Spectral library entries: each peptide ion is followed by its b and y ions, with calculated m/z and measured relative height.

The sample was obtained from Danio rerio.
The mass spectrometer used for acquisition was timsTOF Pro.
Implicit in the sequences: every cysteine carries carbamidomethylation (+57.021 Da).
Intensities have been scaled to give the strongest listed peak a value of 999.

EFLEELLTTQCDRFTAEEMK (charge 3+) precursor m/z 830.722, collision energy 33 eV
-----
- m/z=277.118 ab=395 ann=b2
- m/z=390.202 ab=542 ann=b3
- m/z=519.245 ab=395 ann=b4
- m/z=536.238 ab=111 ann=y4
- m/z=563.763 ab=370 ann=y9++
- m/z=607.276 ab=456 ann=y5
- m/z=643.779 ab=888 ann=y10++
- m/z=648.288 ab=271 ann=b5
- m/z=707.808 ab=542 ann=y11++
- m/z=758.332 ab=456 ann=y12++
- m/z=761.372 ab=111 ann=b6
- m/z=808.856 ab=506 ann=y13++
- m/z=855.392 ab=259 ann=y7
- m/z=865.398 ab=469 ann=y14++
- m/z=874.456 ab=407 ann=b7
- m/z=921.940 ab=999 ann=y15++
- m/z=977.964 ab=111 ann=b16++
- m/z=986.461 ab=321 ann=y16++
- m/z=1011.493 ab=321 ann=y8
- m/z=1042.486 ab=555 ann=b17++
- m/z=1050.982 ab=493 ann=y17++
- m/z=1107.007 ab=136 ann=b18++
- m/z=1107.525 ab=567 ann=y18++
-----

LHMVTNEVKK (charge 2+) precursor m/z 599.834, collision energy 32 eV
-----
- m/z=251.150 ab=204 ann=b2
- m/z=275.208 ab=195 ann=y2
- m/z=374.276 ab=290 ann=y3
- m/z=382.191 ab=999 ann=b3
- m/z=481.259 ab=248 ann=b4
- m/z=503.319 ab=145 ann=y4
- m/z=582.307 ab=128 ann=b5
- m/z=617.362 ab=226 ann=y5
- m/z=696.350 ab=285 ann=b6
- m/z=718.409 ab=405 ann=y6
- m/z=817.478 ab=622 ann=y7
- m/z=825.392 ab=184 ann=b7
- m/z=924.461 ab=156 ann=b8
- m/z=948.518 ab=751 ann=y8
- m/z=1052.556 ab=25 ann=b9
- m/z=1085.577 ab=31 ann=y9
-----

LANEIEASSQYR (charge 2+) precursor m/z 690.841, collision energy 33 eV
-----
- m/z=299.171 ab=466 ann=b3
- m/z=338.182 ab=353 ann=y2
- m/z=428.214 ab=376 ann=b4
- m/z=466.241 ab=158 ann=y3
- m/z=541.298 ab=563 ann=b5
- m/z=553.273 ab=278 ann=y4
- m/z=640.305 ab=819 ann=y5
- m/z=670.341 ab=195 ann=b6
- m/z=711.342 ab=856 ann=y6
- m/z=741.378 ab=240 ann=b7
- m/z=840.385 ab=999 ann=y7
- m/z=953.469 ab=376 ann=y8
- m/z=1082.511 ab=188 ann=y9
- m/z=1196.554 ab=68 ann=y10
- m/z=1267.591 ab=68 ann=y11
-----

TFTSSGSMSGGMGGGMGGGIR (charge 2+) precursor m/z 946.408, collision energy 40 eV
-----
- m/z=288.203 ab=392 ann=y2
- m/z=345.224 ab=910 ann=y3
- m/z=350.171 ab=446 ann=b3
- m/z=402.246 ab=161 ann=y4
- m/z=437.203 ab=999 ann=b4
- m/z=459.267 ab=553 ann=y5
- m/z=524.235 ab=606 ann=b5
- m/z=581.257 ab=874 ann=b6
- m/z=590.308 ab=660 ann=y6
- m/z=668.289 ab=178 ann=b7
- m/z=704.351 ab=339 ann=y8
- m/z=761.372 ab=214 ann=y9
- m/z=799.329 ab=482 ann=b8
- m/z=886.361 ab=339 ann=b9
- m/z=892.413 ab=161 ann=y10
- m/z=943.383 ab=803 ann=b10
- m/z=949.434 ab=178 ann=y11
- m/z=1006.456 ab=321 ann=y12
- m/z=1093.488 ab=642 ann=y13
- m/z=1131.445 ab=553 ann=b12
- m/z=1188.466 ab=375 ann=b13
- m/z=1224.528 ab=178 ann=y14
- m/z=1368.582 ab=178 ann=y16
-----

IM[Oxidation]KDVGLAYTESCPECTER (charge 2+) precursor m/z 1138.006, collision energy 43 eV
-----
- m/z=261.127 ab=650 ann=b2
- m/z=405.209 ab=476 ann=y3
- m/z=504.249 ab=983 ann=b4
- m/z=565.240 ab=190 ann=y4
- m/z=603.317 ab=396 ann=b5
- m/z=660.339 ab=206 ann=b6
- m/z=773.423 ab=143 ann=b7
- m/z=791.335 ab=745 ann=y6
- m/z=844.460 ab=333 ann=b8
- m/z=951.366 ab=349 ann=y7
- m/z=1007.523 ab=143 ann=b9
- m/z=1108.571 ab=174 ann=b10
- m/z=1167.441 ab=349 ann=y9
- m/z=1268.488 ab=174 ann=y10
- m/z=1431.552 ab=999 ann=y11
-----

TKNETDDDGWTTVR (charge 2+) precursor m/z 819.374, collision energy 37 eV
-----
- m/z=230.150 ab=567 ann=b2
- m/z=274.187 ab=108 ann=y2
- m/z=344.193 ab=612 ann=b3
- m/z=375.235 ab=297 ann=y3
- m/z=473.235 ab=558 ann=b4
- m/z=476.283 ab=315 ann=y4
- m/z=574.283 ab=675 ann=b5
- m/z=662.362 ab=180 ann=y5
- m/z=689.310 ab=297 ann=b6
- m/z=719.383 ab=225 ann=y6
- m/z=804.337 ab=468 ann=b7
- m/z=834.410 ab=999 ann=y7
- m/z=919.364 ab=351 ann=b8
- m/z=949.437 ab=333 ann=y8
- m/z=1064.464 ab=90 ann=y9
- m/z=1162.465 ab=189 ann=b10
- m/z=1165.512 ab=378 ann=y10
- m/z=1294.555 ab=225 ann=y11
- m/z=1408.598 ab=90 ann=y12
-----